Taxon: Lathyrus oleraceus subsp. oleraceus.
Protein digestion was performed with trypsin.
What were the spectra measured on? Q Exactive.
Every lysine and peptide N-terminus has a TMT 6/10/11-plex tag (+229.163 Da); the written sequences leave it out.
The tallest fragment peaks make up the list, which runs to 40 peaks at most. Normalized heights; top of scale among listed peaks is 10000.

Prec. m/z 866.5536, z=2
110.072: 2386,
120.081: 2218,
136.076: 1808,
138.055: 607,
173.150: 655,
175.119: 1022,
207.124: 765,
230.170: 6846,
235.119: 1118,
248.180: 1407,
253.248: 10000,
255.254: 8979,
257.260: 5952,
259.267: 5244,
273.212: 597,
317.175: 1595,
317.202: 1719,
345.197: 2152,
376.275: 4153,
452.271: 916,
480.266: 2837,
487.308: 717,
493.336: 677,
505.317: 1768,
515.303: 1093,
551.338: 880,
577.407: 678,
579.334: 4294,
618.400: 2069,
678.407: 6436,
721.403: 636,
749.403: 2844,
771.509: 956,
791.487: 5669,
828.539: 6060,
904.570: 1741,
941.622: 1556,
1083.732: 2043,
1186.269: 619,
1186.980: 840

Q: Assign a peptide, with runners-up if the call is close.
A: SYVVIIPIIEK (confidence 99%)

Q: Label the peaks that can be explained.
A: 136.076 -> Imm-Y, 230.170 -> cleaved tag, 317.202 -> b1, 376.275 -> y1, 452.271 -> a2, 480.266 -> b2, 487.308 -> y2-H2O, 505.317 -> y2, 551.338 -> a3, 579.334 -> b3, 618.400 -> y3, 678.407 -> b4, 791.487 -> b5, 828.539 -> y5, 904.570 -> b6, 941.622 -> y6

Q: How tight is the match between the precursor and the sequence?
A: The theoretical value, m/z 866.5549, yields a relative error of -1.5 ppm.

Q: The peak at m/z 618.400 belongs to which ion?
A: m/z 618.400 is due to y3, that is, the last 3 residues (IEK), charge 1+.